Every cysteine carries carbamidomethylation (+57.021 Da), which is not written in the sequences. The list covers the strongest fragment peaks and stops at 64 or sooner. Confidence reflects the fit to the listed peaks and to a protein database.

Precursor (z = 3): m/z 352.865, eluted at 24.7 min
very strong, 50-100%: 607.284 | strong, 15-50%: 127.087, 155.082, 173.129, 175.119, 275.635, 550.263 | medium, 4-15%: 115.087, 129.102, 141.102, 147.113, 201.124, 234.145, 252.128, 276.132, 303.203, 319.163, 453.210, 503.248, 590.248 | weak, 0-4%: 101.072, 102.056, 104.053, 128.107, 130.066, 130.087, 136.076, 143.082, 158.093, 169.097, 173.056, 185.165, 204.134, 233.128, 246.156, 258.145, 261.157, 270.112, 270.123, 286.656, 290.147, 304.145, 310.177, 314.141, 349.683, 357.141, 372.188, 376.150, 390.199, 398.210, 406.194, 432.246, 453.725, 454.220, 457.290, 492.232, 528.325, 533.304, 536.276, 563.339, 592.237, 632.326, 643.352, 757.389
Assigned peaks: y1 +K = 147.113, y4 +GRP = 457.290, y5 +A = 528.325, y6 +D = 643.352, y7 +N = 757.389, b2 +TV = 201.124, y1-H2O = 129.102, y1-NH3 = 130.087, b8-H2O^2 = 398.210, a2 = 173.129
Interpretation: TVVNDAGRPK 0.80
Observed mass: 1055.573 Da

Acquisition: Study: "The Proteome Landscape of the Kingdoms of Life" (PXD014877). Digested with trypsin. The measurements used Q Exactive as the mass spectrometer and HCD for fragmentation.